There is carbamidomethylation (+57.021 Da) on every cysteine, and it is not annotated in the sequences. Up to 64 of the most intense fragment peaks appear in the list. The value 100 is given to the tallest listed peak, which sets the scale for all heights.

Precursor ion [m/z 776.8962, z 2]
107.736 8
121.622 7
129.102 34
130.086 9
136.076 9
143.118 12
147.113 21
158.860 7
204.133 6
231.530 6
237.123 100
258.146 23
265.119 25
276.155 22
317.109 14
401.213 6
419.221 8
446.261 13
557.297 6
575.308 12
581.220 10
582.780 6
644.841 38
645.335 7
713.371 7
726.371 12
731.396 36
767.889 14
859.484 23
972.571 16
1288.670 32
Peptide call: TYSNDLKGVEGIEK, near certain, 99%
Bond coverage: 10 of 13 | Protein's organism: Aspergillus brasiliensis | Order taken from the database: S3-D5, G8-V9
Matched peaks: y1-H2O+ 129.102, y1-NH3+ 130.086, imm. Y 136.076, y1+ 147.113, a2+ 237.123, y2-H2O+ 258.146, b2+ 265.119, y2+ 276.155, int. SND 317.109, y4+ 446.261, y5-H2O+ 557.297, y5+ 575.308, b5+ 581.220, b11++ 582.780, y12++ 644.841, y13++ 726.371, y7+ 731.396, p-H2O++ 767.889, y8+ 859.484, y9+ 972.571, y12+ 1288.670

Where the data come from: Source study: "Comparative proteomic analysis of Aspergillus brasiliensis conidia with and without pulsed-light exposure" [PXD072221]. Organism(s): Aspergillus brasiliensis CBS 101740. Recorded for this sample: strain: CBS 101740; material: conidia; treatment: untreated control; dose: 0 J/cm2. The digest was prepared with trypsin. Instrument: Q Exactive HF.